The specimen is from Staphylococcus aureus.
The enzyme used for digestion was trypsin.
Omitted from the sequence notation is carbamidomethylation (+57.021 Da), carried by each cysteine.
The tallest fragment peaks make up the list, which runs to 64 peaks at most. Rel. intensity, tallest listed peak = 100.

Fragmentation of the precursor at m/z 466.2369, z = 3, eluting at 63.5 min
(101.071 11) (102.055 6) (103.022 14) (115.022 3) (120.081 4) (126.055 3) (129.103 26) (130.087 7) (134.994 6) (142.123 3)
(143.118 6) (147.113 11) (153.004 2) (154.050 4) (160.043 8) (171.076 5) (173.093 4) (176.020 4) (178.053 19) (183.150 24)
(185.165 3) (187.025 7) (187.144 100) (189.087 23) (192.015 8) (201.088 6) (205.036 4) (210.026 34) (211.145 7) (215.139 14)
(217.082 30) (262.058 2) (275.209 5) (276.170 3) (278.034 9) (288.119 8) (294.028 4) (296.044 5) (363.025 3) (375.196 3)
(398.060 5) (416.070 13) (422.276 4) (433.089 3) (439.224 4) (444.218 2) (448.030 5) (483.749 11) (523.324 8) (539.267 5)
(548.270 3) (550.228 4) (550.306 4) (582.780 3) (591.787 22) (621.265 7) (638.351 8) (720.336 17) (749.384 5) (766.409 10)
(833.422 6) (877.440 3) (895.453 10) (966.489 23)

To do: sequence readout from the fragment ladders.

Precursor m/z 466.2369, charge 3+, neutral mass 1395.689 Da.

Series: y; read from: C-terminus; start: water plus a proton (19.018):
y1 147.113: +128.095 = K
y2 275.209: +128.096 = K
y3 422.276: +147.067 = F
y4 523.324: +101.048 = T
y5 638.351: +115.027 = D
y6 766.409: +128.058 = Q
y7 895.453: +129.044 = E
y8 966.489: +71.036 = A
Intact peptide (MH+) less the final y ion: 430.21 = residues not identified by this step

Result: [430.21 Da]AEQDTFKK, incomplete where a mass is shown.

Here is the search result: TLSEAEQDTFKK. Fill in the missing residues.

TLSE weighs 430.206, for the gap of 430.21.
Calculated mass 1395.688 Da; observed 1395.689 Da.

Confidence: 99%
Fragment matches:
  147.113 y1
  275.209 y2
  422.276 y3
  523.324 y4
  638.351 y5
  766.409 y6
  895.453 y7
  966.489 y8
  483.749 y8 2+
  548.270 y9 2+
  591.787 y10 2+
  215.139 b2
  129.103 y1-H2O
  130.087 y1-NH3
  749.384 y6-NH3
  375.196 y6-NH3 2+
  877.440 y7-H2O
  439.224 y7-H2O 2+
  539.267 y9-H2O 2+
  582.780 y10-H2O 2+
  187.144 a2
  173.093 internal EA-CO
  189.087 internal SE-CO
  201.088 internal EA
  217.082 internal SE
  276.170 internal FK
  288.119 internal SEA
  101.071 imm(Q)
  102.055 imm(E)
  120.081 imm(F)